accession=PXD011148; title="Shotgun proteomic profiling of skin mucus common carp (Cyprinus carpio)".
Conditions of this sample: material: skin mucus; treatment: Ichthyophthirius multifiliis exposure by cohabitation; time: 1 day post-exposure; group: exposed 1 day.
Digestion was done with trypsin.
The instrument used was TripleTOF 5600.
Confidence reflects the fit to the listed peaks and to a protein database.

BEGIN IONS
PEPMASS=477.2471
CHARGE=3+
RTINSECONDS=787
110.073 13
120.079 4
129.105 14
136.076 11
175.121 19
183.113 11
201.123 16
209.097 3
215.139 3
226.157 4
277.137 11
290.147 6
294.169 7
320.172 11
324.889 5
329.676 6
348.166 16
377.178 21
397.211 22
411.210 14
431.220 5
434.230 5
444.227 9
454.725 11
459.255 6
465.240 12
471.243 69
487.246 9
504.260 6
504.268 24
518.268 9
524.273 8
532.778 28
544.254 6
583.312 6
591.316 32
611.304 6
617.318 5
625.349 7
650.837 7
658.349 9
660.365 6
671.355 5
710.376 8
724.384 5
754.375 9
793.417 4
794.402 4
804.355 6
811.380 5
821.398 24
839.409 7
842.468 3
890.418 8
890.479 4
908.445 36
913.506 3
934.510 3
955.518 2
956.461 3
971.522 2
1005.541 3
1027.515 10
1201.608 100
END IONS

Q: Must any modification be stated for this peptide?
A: No modification to report.

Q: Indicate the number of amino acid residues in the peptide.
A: The peptide has 12 residues.

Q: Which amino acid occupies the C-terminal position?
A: Arginine [R].

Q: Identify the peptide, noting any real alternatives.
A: EVHRPGYLTSDR (confidence 99%)

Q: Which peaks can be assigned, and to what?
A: y1 +R (175.121), y2 +D (290.147), y3 +S (377.178), y5 +LT (591.316), y6 +Y (754.375), y7 +G (811.380), y8 +P (908.445), y8++ (454.725), y9++ +R (532.778), y10 +H (1201.608), y11++ +V (650.837), y11+++ (434.230), b7 (839.409), y9-NH3++ (524.273), b3-H2O (348.166), b4-H2O (504.268), b6-H2O (658.349), b6-H2O++ (329.676), b7-H2O (821.398), b7-H2O++ (411.210), b9-H2O++ (518.268), a2 (201.123), p-H2O+++ (471.243), int LT (215.139), int HR (294.169), immonium H (110.073), immonium Y (136.076)